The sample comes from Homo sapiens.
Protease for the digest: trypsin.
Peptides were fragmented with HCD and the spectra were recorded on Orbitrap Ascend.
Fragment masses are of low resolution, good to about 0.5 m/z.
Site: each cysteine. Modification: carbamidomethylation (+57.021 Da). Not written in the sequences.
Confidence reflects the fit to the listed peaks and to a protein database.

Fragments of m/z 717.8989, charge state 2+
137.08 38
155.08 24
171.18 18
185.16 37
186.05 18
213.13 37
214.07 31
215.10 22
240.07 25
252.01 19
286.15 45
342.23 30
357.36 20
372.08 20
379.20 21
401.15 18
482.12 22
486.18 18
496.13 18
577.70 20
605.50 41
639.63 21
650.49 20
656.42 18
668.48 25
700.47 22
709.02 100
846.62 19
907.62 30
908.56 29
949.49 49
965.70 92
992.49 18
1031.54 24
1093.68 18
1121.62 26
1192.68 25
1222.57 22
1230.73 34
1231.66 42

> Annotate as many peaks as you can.
137.08 (y1-H2O) | 155.08 (y1) | 185.16 (a2) | 213.13 (b2) | 252.01 (y2) | 342.23 (b3) | 482.12 (y4) | 650.49 (b6-H2O or y6-H2O) | 668.48 (y6 or b6) | 709.02 (precursor-H2O++) | 965.70 (y9) | 1093.68 (y10) | 1222.57 (y11)

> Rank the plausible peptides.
{"IVEQPTVSVTEPK[Label:13C(6)15N(2)]": 0.99}

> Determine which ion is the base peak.
That peak, m/z 709.02, is precursor-H2O++: the whole peptide after loss of water.

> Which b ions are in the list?
b2 and b3.

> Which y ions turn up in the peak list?
y1, y2, y4, y9, y10 and y11.

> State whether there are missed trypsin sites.
Missed sites: 0.